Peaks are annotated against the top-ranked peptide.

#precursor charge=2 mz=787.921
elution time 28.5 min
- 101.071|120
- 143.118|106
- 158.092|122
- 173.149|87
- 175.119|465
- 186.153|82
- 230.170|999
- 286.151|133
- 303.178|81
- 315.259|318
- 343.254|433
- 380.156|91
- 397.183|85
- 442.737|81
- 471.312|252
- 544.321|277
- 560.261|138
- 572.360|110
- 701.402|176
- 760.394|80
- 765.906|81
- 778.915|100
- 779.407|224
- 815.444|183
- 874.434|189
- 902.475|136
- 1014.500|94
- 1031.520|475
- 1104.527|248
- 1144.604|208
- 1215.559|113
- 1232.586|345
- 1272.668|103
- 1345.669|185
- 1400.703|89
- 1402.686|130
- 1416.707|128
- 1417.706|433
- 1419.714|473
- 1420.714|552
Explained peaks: 175.119 [y1 +R] | 303.178 [y2 +Q] | 544.321 [y4 +LQ] | 760.394 [y6 +SE] | 874.434 [y7 +N] | 1104.527 [y9 +TE] | 1232.586 [y10 +Q] | 343.254 [b1 +[TMT6plex]-L] | 471.312 [b2 +Q] | 572.360 [b3 +T] | 701.402 [b4 +E] | 815.444 [b5 +N] | 902.475 [b6 +S] | 1031.520 [b7 +E] | 1144.604 [b8 +L] | 1272.668 [b9 +Q] | 158.092 [y1-NH3] | 286.151 [y2-NH3] | 1215.559 [y10-NH3] | 1014.500 [b7-NH3] | 315.259 [a1] | 778.915 [parent-H2O++] | 779.407 [parent-NH3++] | 101.071 [immonium Q] | 230.170 [intact tag]
Hits:
* [TMT6plex]-LQTENSELQQR: firm
Chemical formula: C62[13C]4H112N19[15N]O24 | Monoisotopic mass: 1573.8263 Da | Explained intensity: 69% | Bonds covered: 10 of 10 | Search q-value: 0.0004

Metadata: Species sampled: Rattus norvegicus. Digestion: trypsin. Mass spectrometer Q Exactive, fragmentation HCD.